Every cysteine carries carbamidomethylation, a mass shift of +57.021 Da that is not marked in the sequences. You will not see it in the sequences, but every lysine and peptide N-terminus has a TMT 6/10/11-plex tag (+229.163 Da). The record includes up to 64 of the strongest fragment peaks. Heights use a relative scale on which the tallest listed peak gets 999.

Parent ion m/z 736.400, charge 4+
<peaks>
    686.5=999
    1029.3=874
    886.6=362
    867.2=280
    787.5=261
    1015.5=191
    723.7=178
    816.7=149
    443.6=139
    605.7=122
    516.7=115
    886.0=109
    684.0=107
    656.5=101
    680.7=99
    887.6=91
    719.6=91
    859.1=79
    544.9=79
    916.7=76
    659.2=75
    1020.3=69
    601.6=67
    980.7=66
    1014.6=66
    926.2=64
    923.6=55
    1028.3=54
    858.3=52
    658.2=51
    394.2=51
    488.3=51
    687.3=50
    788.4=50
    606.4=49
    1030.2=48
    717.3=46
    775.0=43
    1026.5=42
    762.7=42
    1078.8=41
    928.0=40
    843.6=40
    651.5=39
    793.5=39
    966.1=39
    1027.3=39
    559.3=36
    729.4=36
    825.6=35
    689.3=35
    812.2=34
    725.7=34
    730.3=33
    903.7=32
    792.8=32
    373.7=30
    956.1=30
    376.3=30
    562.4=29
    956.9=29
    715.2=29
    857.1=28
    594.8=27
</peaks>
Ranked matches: {"ETVVEVPNITWEDIGGLDDVKR": "99%"}
PTMs: only the fixed ones
Molecular formula: C125[13C]8H214N30[15N]2O42
Theoretical neutral mass: 2941.5802 Da
Explained intensity: 58%
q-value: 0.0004
Organism: Sparus aurata
Observed mass: 2941.571 Da
Fragment matches:
<peaks>
    686.5=999 y16^3+
    1029.3=874 y16^2+
    886.6=362 b6
    867.2=280 y13^2+
    787.5=261 b5
    1015.5=191 n/a
    723.7=178 y11^2+
    816.7=149 y12^2+
    443.6=139 n/a
    605.7=122 n/a
    516.7=115 y7^2+
    886.0=109 n/a
    684.0=107 n/a
    656.5=101 b10^2+
    680.7=99 y16-H2O^3+ or y16-NH3^3+
    887.6=91 b6 isotope
    719.6=91 y17^3+
    859.1=79 n/a
    544.9=79 n/a
    916.7=76 n/a
    659.2=75 n/a
    1020.3=69 n/a
    601.6=67 n/a
    980.7=66 n/a
    1014.6=66 n/a
    926.2=64 n/a
    923.6=55 y14^2+
    1028.3=54 n/a
    858.3=52 n/a
    658.2=51 n/a
    394.2=51 n/a
    488.3=51 n/a
    687.3=50 n/a
    788.4=50 b5 isotope
    606.4=49 n/a
    1030.2=48 n/a
    717.3=46 n/a
    775.0=43 n/a
    1026.5=42 n/a
    762.7=42 n/a
    1078.8=41 n/a
    928.0=40 n/a
    843.6=40 n/a
    651.5=39 n/a
    793.5=39 n/a
    966.1=39 n/a
    1027.3=39 n/a
    559.3=36 b3
    729.4=36 n/a
    825.6=35 n/a
    689.3=35 n/a
    812.2=34 n/a
    725.7=34 n/a
    730.3=33 n/a
    903.7=32 n/a
    792.8=32 n/a
    373.7=30 n/a
    956.1=30 n/a
    376.3=30 n/a
    562.4=29 n/a
    956.9=29 n/a
    715.2=29 n/a
    857.1=28 n/a
    594.8=27 n/a
</peaks>

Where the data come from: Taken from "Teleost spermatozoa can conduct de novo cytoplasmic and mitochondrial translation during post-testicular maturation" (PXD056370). Derived from Sparus aurata. Enzymatic digestion was performed using trypsin. Fragmentation = CID. Expect fragment mass errors of up to 0.5 m/z.